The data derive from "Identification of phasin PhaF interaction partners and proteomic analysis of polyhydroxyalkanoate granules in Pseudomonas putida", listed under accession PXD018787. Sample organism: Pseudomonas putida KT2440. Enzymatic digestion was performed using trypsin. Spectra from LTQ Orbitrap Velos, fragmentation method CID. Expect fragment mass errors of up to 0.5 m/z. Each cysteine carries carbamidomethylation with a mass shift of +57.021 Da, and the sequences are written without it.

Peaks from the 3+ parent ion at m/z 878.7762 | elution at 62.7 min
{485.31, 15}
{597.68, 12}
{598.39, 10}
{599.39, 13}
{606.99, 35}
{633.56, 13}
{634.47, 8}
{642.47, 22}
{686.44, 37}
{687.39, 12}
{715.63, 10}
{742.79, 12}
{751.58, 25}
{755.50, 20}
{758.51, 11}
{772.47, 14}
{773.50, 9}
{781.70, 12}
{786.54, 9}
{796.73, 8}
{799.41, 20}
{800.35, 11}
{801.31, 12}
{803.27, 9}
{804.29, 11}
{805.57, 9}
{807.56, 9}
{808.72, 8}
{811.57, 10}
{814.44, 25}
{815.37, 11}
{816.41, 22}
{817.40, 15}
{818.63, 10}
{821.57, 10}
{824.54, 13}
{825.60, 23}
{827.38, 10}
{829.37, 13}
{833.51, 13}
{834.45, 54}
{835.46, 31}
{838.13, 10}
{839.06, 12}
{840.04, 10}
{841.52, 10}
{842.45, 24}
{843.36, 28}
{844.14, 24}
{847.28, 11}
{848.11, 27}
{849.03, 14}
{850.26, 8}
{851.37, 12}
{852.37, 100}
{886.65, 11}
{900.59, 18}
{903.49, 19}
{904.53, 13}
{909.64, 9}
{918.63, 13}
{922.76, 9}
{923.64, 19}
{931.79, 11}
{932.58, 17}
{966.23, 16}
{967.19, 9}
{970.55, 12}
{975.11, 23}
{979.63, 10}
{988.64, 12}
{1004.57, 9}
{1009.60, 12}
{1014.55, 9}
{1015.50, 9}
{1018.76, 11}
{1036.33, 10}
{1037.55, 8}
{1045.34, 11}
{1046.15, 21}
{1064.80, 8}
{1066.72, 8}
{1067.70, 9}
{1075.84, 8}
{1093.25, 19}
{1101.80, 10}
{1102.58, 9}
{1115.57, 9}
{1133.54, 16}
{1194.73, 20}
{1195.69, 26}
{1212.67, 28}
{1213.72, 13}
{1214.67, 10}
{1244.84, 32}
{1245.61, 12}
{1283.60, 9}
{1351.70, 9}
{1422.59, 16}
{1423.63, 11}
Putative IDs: {"GQFVINLMTEAM[Oxidation]APTNTLSNPAAVK": 0.99}
PTMs: oxidation on M12
From protein: Poly(3-hydroxyalkanoate) polymerase 1 (phaA, Q88D25)
Protein positions: 121-145
Taxon: Pseudomonas putida
Precursor neutral mass: 2633.307 Da
Matched peaks: y5 = 485.31, y6 = 599.39, y12²⁺ = 606.99, y7 = 686.44, y7 iso1 = 687.39, y15²⁺ or b14-H2O²⁺ = 751.58, b7 = 772.47, b7 iso1 = 773.50, y8 = 799.41, y8 iso1 = 800.35, y9 = 900.59, b8 = 903.49, b8 iso1 = 904.53, b17²⁺ = 918.63, b18²⁺ = 975.11, y19²⁺ = 988.64, b9 = 1004.57, y10 = 1014.55, b19²⁺ = 1018.76, y11 or b10-H2O = 1115.57, b10 = 1133.54, y12 = 1212.67, y12 iso1 = 1213.72, b24²⁺ = 1244.84, y13 = 1283.60, b12 = 1351.70, b13 = 1422.59, b13 iso1 = 1423.63